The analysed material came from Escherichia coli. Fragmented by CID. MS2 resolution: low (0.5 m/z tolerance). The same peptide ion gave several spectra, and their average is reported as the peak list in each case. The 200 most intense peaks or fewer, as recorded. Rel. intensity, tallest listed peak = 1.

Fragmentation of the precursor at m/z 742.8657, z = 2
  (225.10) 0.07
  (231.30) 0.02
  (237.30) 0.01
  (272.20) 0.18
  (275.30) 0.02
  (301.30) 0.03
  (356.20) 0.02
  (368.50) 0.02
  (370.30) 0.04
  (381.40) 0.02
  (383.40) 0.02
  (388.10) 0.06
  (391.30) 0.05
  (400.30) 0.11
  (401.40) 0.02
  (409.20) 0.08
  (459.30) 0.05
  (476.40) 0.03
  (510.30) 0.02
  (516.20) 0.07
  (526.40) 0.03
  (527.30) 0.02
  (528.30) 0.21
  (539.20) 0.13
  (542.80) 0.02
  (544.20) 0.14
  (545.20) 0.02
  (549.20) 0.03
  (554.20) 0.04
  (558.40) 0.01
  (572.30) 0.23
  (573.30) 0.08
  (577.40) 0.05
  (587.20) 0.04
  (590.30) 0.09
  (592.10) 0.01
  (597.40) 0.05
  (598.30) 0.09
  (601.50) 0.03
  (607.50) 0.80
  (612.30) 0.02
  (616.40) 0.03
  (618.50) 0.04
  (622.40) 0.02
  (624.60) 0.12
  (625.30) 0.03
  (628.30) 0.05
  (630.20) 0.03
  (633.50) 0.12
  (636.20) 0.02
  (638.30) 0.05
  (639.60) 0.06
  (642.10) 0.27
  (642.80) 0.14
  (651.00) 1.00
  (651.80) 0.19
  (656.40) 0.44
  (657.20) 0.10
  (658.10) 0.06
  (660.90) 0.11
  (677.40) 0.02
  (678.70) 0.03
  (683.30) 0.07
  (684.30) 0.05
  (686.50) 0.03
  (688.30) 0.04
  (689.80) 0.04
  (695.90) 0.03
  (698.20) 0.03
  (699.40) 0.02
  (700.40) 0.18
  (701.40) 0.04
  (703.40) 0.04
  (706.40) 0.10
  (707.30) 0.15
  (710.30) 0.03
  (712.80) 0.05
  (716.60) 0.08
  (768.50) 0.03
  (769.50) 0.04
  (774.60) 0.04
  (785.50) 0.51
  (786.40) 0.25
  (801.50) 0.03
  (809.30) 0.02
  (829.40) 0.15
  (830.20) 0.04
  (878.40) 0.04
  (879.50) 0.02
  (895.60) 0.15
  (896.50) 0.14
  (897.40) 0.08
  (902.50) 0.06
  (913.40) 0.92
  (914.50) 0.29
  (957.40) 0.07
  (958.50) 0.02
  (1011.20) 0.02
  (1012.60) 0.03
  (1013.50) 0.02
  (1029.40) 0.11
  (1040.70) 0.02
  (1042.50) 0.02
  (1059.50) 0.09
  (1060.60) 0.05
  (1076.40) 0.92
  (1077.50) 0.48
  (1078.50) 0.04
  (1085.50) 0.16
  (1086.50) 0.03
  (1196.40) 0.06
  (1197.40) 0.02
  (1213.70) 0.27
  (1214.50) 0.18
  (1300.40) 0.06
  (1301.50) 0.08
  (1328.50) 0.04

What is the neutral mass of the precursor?
Using (m/z − 1.00728) × 2, the mass is 1483.717 Da.

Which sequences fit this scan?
{"AISHYQEQQQPR": "99%"}

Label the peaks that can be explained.
  272.20 y2 or b3
  391.30 b4-H2O
  400.30 y3
  401.40 y3 isotope
  409.20 b4
  510.30 y4-H2O
  528.30 y4
  554.20 b5-H2O
  572.30 b5
  573.30 b5 isotope
  598.30 y9-H2O(2+) or b10-H2O(2+)
  607.50 y9(2+) or b10(2+)
  651.00 y10(2+)
  656.40 y5
  683.30 b6-NH3
  700.40 b6
  701.40 b6 isotope
  707.30 y11(2+)
  785.50 y6
  786.40 y6 isotope
  829.40 b7
  913.40 y7
  914.50 y7 isotope
  957.40 b8
  958.50 b8 isotope
  1059.50 y8-NH3
  1060.60 y8-NH3 isotope
  1076.40 y8
  1077.50 y8 isotope
  1085.50 b9
  1086.50 b9 isotope
  1213.70 y9 or b10